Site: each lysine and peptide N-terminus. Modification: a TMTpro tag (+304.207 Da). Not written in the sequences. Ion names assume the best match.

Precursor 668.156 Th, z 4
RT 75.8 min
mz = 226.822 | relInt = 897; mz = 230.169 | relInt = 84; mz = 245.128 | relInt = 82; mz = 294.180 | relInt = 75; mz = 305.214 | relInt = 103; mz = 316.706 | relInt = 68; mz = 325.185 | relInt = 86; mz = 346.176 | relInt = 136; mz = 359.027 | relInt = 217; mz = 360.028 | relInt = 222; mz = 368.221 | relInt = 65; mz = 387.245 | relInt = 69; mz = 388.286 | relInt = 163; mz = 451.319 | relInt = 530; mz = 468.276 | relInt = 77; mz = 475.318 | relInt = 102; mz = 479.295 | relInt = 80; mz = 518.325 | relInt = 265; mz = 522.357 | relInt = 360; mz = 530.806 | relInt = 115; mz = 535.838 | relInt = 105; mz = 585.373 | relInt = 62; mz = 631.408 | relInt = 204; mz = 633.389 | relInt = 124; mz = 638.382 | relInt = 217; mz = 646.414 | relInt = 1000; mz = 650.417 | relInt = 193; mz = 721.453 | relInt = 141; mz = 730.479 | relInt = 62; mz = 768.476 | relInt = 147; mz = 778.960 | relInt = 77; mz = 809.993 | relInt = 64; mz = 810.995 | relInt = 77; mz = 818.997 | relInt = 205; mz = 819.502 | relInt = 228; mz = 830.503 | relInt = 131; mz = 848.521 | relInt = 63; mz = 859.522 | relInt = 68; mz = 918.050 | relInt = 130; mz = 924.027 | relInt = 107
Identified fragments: 451.319 (y1); 522.357 (y2); 518.325 (b2); 631.408 (b3); 730.479 (b4); 859.522 (b5); 646.414 (b6 2+); 768.476 (b8 2+); 818.997 (b9 2+); 918.050 (b11 2+); 633.389 (y3-H2O); 809.993 (b9-H2O 2+); 245.128 (internal-PF); 346.176 (internal-PFT); 305.214 (tag ion); 819.502 (b9 2+ isotope)
Best hit: NVLVEKPFTPTLAEAK
Confidence: medium, 65%
Competing matches: NVLVEKPFTPTLAQAK via the M+1 peak (very low, 35%)
More than one sequence is compatible with the scan.
Measured neutral mass: 2668.595 Da

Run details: The protein sample was treated with trypsin for digestion. Recorded on Orbitrap Fusion Lumos.